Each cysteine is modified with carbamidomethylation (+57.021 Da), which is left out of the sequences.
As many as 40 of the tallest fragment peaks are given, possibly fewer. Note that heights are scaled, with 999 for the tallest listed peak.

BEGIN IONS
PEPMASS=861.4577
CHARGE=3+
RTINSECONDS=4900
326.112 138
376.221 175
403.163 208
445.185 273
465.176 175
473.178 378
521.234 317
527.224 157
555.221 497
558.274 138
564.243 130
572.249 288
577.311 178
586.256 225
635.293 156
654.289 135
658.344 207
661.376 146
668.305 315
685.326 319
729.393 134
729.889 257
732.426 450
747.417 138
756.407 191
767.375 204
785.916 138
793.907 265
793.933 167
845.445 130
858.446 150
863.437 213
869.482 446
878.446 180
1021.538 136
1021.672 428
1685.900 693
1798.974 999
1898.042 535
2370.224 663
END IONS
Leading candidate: VIND(-h2o)NFVIVEGLMSTVHAITATQK
Confidence: 0.35
Measured neutral mass: 2581.351 Da
Identified fragments:
m/z 326.112: int(ND(-h2o)N)
m/z 376.221: y3
m/z 473.178: int(ND(-h2o)NF)
m/z 521.234: b5-NH3
m/z 661.376: y6
m/z 668.305: b6-NH3
m/z 685.326: b6
m/z 729.393: y14^2
m/z 732.426: y7
m/z 767.375: b7-NH3
m/z 793.907: y15^2
m/z 869.482: y8
m/z 1685.900: y16
m/z 1798.974: y17
m/z 1898.042: y18
m/z 2370.224: y22

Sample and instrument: The study characterises the host–parasite interface between Ligula intestinalis plerocercoids and their fish host, the common bream. Proteomes of tegumental washes from the parasite surface and of body cavity washes from infected and uninfected bream were compared, with each sample run in duplicate. Sample conditions: extract: PBS wash with protease inhibitors. The sample was digested using trypsin. Run on timsTOF Pro.